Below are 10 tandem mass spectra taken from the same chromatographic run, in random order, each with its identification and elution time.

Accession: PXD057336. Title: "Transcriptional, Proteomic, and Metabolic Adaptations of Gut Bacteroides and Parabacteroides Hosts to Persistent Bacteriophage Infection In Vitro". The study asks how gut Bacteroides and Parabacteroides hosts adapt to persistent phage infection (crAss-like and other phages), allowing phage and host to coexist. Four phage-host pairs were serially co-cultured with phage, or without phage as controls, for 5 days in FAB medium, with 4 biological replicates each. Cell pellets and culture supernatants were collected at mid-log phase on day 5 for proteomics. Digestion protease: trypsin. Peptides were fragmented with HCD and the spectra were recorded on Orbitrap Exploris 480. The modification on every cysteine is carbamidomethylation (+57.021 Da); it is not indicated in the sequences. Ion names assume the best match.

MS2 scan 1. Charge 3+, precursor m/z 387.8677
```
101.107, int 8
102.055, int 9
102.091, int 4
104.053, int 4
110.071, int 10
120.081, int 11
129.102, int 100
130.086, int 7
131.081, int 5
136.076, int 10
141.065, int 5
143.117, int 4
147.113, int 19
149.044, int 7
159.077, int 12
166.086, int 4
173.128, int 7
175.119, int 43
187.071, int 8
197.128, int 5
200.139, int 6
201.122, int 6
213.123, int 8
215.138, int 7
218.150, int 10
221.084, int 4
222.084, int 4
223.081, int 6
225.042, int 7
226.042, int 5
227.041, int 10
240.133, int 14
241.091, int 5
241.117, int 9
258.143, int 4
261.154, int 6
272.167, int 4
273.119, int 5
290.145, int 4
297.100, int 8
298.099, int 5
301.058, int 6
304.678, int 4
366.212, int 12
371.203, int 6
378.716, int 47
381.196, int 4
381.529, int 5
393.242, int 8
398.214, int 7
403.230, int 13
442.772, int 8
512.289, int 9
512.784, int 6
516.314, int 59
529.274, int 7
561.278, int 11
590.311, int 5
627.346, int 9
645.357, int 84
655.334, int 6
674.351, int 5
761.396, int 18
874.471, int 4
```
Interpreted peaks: 147.113 y1+, 261.154 y2+, 131.081 y2++, 398.214 y3+, 561.278 y4+, 674.351 y5+, 761.396 y6+, 381.196 y6++, 874.471 y7+, 159.077 b2+, 129.102 y1-H2O+, 130.086 y1-NH3+, 141.065 b2-H2O+, 101.107 immonium K, 102.055 immonium E, 110.071 immonium H, 136.076 immonium Y
Interpretation: TGEISIYHNK
Match confidence: firm, 99%
Alternative assignments: none in contention
RT: 39.8 min

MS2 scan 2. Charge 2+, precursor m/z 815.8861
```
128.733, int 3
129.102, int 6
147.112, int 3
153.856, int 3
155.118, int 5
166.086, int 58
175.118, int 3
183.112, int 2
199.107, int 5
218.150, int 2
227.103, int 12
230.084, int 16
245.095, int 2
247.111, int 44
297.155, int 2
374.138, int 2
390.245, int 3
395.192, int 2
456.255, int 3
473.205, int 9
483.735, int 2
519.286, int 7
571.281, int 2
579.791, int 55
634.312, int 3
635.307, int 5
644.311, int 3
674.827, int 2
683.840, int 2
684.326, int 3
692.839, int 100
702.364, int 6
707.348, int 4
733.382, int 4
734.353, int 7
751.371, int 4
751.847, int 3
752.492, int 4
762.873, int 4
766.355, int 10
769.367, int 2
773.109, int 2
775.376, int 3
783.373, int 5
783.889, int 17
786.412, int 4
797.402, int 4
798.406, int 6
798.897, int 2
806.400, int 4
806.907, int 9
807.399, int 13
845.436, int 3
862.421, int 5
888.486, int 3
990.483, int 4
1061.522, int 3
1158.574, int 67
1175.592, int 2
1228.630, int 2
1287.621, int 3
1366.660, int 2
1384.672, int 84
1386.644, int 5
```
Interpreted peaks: 175.118 y1+, 390.245 y3+, 519.286 y4+, 634.312 y5+, 733.382 y6+, 862.421 y7+, 990.483 y8+, 1061.522 y9+, 1158.574 y10+, 579.791 y10++, 1287.621 y11+, 644.311 y11++, 1384.672 y12+, 692.839 y12++, 766.355 y13++, 247.111 b2+, 473.205 b4+, 571.281 y10-NH3++, 635.307 y11-H2O++, 1366.660 y12-H2O+, 683.840 y12-H2O++, 684.326 y12-NH3++, 734.353 y13-CH4SO++, 183.112 b2-CH4SO+, 783.889 p-CH4SO++, 199.107 int(PE-CO), 227.103 int(PE), 245.095 int(M[Oxidation]P), 297.155 int(PAQ), 374.138 int(M[Oxidation]PE), 395.192 int(PEPA)
Interpretation: VM[Oxidation]PEPAQEVDEKSR
Match confidence: good, 90%
Alternative assignments: none in contention
Likely also present: ARLDKSDEEAINAAK [z=2] - 147.112 y1+, 218.150 y2+, 456.255 b4+, 786.412 b7+, 845.436 y8+, 1175.592 y11+
RT: 37.1 min

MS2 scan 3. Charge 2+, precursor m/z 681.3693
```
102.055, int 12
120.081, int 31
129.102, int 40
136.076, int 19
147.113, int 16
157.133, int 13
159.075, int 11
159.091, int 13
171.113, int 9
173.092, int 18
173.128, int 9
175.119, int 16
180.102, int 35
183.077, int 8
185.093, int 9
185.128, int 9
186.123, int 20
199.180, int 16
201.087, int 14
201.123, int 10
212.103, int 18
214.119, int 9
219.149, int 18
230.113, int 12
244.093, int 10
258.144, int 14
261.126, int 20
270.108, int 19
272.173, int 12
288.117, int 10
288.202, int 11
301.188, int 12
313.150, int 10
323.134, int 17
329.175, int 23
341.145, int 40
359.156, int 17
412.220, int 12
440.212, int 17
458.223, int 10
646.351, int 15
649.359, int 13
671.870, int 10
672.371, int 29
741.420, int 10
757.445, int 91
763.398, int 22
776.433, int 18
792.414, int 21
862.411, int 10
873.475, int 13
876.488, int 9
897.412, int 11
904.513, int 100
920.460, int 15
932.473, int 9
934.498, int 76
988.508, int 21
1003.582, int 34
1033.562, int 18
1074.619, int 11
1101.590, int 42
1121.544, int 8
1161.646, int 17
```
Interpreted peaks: 147.113 y1+, 757.445 y7+, 904.513 y8+, 1003.582 y9+, 1074.619 y10+, 1161.646 y11+, 201.087 b2+, 288.117 b3+, 359.156 b4+, 458.223 b5+, 129.102 y1-H2O+, 201.123 y2-NH3+, 183.077 b2-H2O+, 270.108 b3-H2O+, 341.145 b4-H2O+, 440.212 b5-H2O+, 102.055 a1+, 173.092 a2+, 212.103 int(ASA-H2O), 230.113 int(ASA), 258.144 int(SAV), 120.081 immonium F
Interpretation: EASAVFPETVLAK
Match confidence: firm, 99%
Alternative assignments: none in contention
Likely also present: LM[Oxidation]LDNLTLQER [z=2] - 175.119 y1+, 261.126 b2+, 646.351 y5+, 873.475 y7+, 988.508 y8+, 1101.590 y9+
RT: 75.5 min

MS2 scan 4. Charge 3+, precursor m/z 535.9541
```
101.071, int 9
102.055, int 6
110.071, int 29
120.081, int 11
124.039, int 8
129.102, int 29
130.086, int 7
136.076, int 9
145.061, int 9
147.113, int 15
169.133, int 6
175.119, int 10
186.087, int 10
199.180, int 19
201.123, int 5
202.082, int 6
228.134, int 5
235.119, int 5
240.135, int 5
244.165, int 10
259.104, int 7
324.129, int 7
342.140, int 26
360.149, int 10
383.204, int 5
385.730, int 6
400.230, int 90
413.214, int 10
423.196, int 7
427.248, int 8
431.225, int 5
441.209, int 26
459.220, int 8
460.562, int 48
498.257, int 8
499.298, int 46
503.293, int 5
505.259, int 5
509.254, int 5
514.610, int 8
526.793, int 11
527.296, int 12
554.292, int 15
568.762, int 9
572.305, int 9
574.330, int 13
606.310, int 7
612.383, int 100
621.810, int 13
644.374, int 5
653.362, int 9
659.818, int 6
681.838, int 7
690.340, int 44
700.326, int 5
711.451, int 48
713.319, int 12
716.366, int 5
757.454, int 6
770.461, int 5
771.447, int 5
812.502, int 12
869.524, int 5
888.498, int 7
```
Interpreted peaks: 147.113 y1+, 244.165 y2+, 228.134 y4++, 427.248 y7++, 621.810 y10++, 690.340 y11++, 460.562 y11+++, 498.257 y12+++, 681.838 b11++, 129.102 y1-H2O+, 130.086 y1-NH3+, 199.180 a2+, 102.055 immonium E, 110.071 immonium H
Interpretation: LIHEEMERIPNPK
Match confidence: firm, 99%
Alternative assignments: none in contention
Likely also present: SGGGTVLVPAGR [z=2] - 145.061 b2+, 175.119 y1+, 202.082 b3+, 259.104 b4+, 360.149 b5+, 400.230 y4+, 459.220 b6+, 499.298 y5+, 572.305 b7+, 612.383 y6+, 711.451 y7+, 812.502 y8+, 869.524 y9+
RT: 47.7 min

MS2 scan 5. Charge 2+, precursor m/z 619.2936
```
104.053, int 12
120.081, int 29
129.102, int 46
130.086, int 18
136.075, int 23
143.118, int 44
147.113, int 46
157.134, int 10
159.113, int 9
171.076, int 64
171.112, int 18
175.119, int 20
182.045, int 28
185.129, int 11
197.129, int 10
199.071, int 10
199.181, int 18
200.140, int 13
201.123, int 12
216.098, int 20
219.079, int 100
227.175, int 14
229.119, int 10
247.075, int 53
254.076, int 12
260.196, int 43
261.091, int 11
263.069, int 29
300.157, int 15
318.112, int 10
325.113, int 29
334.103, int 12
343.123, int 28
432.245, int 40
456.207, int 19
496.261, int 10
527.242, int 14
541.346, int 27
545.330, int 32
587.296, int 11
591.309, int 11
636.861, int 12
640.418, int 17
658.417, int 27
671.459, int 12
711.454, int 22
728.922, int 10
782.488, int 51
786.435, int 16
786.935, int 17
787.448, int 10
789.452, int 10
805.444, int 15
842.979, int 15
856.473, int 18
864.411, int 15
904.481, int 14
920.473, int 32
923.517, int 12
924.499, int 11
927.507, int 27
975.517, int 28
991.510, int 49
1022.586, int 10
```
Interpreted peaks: 147.113 y1+, 260.196 y2+, 432.245 y4+, 545.330 y5+, 658.417 y6+, 805.444 y7+, 920.473 y8+, 991.510 y9+, 496.261 y9++, 247.075 b2+, 318.112 b3+, 129.102 y1-H2O+, 130.086 y1-NH3+, 856.473 y8-CH4SO+, 219.079 a2+, 587.296 p-CH4SO++, 104.053 immonium M
Interpretation: DMADM[Oxidation]LLGDIK
Match confidence: firm, 99%
Alternative assignments: none in contention
RT: 94.3 min

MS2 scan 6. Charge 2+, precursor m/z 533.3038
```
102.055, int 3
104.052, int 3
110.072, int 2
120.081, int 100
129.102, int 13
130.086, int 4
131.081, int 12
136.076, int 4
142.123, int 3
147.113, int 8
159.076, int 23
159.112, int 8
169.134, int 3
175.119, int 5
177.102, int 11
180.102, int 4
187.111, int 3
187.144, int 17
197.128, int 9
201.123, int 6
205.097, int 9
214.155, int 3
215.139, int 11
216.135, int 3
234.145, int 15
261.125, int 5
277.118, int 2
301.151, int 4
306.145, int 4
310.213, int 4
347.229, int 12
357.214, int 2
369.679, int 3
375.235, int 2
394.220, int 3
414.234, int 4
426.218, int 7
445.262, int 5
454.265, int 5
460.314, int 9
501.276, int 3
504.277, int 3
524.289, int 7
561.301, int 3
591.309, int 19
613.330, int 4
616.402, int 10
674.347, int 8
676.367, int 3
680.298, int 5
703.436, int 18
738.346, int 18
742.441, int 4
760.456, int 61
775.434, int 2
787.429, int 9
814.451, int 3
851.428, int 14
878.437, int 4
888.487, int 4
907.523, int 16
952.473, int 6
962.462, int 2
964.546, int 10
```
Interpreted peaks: 147.113 y1+, 234.145 y2+, 347.229 y3+, 460.314 y4+, 616.402 y6+, 703.436 y7+, 760.456 y8+, 907.523 y9+, 454.265 y9++, 964.546 y10+, 159.076 b2+, 306.145 b3+, 129.102 y1-H2O+, 130.086 y1-NH3+, 216.135 y2-H2O+, 742.441 y8-H2O+, 445.262 y9-H2O++, 814.451 b9-H2O+, 131.081 a2+, 177.102 int(GF-CO), 201.123 int(IS), 205.097 int(GF), 301.151 int(GSGV), 357.214 int(SGVI), 120.081 immonium F
Interpretation: TGFGSGVIISK
Match confidence: good, 90%
Alternative assignments: none in contention
Likely also present: LTLM[Oxidation]SESLR [z=2] - 175.119 y1+, 215.139 b2+, 375.235 y3+, 504.277 y4+, 591.309 y5+, 738.346 y6+, 851.428 y7+, 952.473 y8+
RT: 59.5 min

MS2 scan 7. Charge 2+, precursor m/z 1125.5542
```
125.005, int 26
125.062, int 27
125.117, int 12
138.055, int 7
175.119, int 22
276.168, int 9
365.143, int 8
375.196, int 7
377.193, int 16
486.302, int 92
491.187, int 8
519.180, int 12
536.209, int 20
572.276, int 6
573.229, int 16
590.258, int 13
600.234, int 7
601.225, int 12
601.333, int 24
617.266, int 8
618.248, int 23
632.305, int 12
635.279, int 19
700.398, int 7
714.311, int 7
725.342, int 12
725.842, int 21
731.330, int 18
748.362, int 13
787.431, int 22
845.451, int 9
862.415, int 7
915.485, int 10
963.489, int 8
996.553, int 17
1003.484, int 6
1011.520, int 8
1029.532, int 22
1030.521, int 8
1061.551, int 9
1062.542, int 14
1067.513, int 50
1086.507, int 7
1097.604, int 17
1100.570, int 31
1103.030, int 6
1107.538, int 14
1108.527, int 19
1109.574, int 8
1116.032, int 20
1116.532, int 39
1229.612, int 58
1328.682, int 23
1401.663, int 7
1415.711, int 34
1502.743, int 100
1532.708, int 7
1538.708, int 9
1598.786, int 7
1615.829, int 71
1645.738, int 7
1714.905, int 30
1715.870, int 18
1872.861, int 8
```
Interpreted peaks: 175.119 y1+, 276.168 y2+, 486.302 y4+, 601.333 y5+, 700.398 y6+, 787.431 y7+, 915.485 y8+, 1029.532 y9+, 1100.570 y10+, 1229.612 y11+, 1328.682 y12+, 1415.711 y13+, 1502.743 y14+, 1615.829 y15+, 1714.905 y16+, 536.209 b5+, 635.279 b6+, 748.362 b7+, 1011.520 y9-H2O+, 519.180 b5-NH3+, 617.266 b6-H2O+, 618.248 b6-NH3+, 731.330 b7-NH3+, 1003.484 b10-H2O+, 1532.708 b15-H2O+, 365.143 int(SNY)
Interpretation: GNSNYVISSVEANQSVDPITR
Match confidence: firm, 99%
Alternative assignments: none in contention
RT: 74.6 min

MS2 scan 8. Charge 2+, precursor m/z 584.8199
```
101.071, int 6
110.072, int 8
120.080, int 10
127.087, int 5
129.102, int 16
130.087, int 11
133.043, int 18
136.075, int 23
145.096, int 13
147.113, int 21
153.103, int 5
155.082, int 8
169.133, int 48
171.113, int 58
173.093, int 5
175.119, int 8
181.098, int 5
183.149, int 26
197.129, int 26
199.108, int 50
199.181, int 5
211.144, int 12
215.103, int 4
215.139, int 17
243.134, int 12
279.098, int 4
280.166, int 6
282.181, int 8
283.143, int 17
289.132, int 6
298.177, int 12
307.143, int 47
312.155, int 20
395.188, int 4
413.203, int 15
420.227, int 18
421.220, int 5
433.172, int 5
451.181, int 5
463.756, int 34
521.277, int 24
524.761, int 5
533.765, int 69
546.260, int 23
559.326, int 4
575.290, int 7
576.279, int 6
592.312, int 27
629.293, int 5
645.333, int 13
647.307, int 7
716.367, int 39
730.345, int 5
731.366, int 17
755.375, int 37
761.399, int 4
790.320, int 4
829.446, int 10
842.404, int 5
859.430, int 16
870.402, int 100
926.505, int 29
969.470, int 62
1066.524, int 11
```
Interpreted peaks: 175.119 y1+, 546.260 y5+, 645.333 y6+, 716.367 y7+, 829.446 y8+, 926.505 y9+, 463.756 y9++, 243.134 b2+, 215.139 a2+
Interpretation: IEPIAVNAADR
Match confidence: firm, 99%
Alternative assignments: none in contention
Likely also present: TPVDYATLCK [z=2] - 147.113 y1+, 199.108 b2+, 298.177 b3+, 307.143 y2+, 413.203 b4+, 420.227 y3+, 521.277 y4+, 592.312 y5+, 647.307 b6+, 755.375 y6+, 870.402 y7+, 969.470 y8+, 1066.524 y9+
RT: 53.6 min

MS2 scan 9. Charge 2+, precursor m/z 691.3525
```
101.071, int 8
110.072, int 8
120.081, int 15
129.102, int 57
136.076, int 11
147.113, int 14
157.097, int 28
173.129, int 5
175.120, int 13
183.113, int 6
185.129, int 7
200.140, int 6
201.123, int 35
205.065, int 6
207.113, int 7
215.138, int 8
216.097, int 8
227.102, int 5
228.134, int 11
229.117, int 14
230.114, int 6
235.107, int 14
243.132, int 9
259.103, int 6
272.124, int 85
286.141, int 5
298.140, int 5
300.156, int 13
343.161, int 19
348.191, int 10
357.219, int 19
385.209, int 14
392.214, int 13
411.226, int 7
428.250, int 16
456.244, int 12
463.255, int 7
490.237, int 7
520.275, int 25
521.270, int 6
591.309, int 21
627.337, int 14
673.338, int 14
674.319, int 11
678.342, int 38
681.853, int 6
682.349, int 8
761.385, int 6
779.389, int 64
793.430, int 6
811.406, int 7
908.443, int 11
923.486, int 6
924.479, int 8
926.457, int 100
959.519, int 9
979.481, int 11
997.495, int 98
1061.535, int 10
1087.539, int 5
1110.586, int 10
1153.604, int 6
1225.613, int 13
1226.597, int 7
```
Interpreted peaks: 147.113 y1+, 392.214 y4+, 463.255 y5+, 520.275 y6+, 591.309 y7+, 678.342 y8+, 779.389 y9+, 926.457 y10+, 997.495 y11+, 1110.586 y12+, 1225.613 y13+, 157.097 b2+, 272.124 b3+, 385.209 b4+, 456.244 b5+, 761.385 y9-H2O+, 908.443 y10-H2O+, 979.481 y11-H2O+, 129.102 a2+, 428.250 a5+, 682.349 p-H2O++, 185.129 int(IA), 201.123 int(DI-CO), 216.097 int(SAG), 229.117 int(DI), 230.114 int(AGT), 300.156 int(DIA), 120.081 immonium F
Interpretation: GVDIAFTSAGAGTSK
Match confidence: firm, 99%
Alternative assignments: none in contention
RT: 61.2 min

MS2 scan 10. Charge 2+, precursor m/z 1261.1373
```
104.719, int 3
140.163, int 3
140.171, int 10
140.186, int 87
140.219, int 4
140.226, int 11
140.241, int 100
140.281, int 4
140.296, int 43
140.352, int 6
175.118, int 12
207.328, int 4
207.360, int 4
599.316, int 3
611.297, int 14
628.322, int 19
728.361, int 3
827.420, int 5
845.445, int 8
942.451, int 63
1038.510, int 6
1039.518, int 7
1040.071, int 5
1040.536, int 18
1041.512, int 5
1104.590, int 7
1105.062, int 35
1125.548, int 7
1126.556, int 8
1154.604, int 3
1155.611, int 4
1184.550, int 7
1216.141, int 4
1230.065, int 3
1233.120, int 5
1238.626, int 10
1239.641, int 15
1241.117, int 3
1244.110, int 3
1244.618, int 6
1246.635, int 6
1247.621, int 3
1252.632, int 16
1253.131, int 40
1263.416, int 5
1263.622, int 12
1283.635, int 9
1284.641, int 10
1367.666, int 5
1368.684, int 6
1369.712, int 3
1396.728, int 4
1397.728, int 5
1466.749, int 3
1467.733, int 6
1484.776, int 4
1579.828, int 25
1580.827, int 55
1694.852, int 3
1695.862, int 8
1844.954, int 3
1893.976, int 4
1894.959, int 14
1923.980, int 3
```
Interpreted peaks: 175.118 y1+, 628.322 y5+, 1038.510 y9+, 1125.548 y10+, 1238.626 y11+, 1367.666 y12+, 1466.749 y13+, 1579.828 y14+, 599.316 b5+, 728.361 b6+, 827.420 b7+, 942.451 b8+, 1154.604 b10+, 1283.635 b11+, 1396.728 b12+, 1580.827 b14+, 1694.852 b15+, 1893.976 b17+, 611.297 y5-NH3+, 1252.632 p-NH3++, 1039.518 y9+ isotope, 1126.556 y10+ isotope, 1155.611 b10+ isotope, 1253.131 p-NH3++ isotope, 1284.641 b11+ isotope, 1397.728 b12+ isotope
Interpretation: LAEEREVDLVEISPNAQPPVCR
Match confidence: firm, 99%
Alternative assignments: none in contention
RT: 73.5 min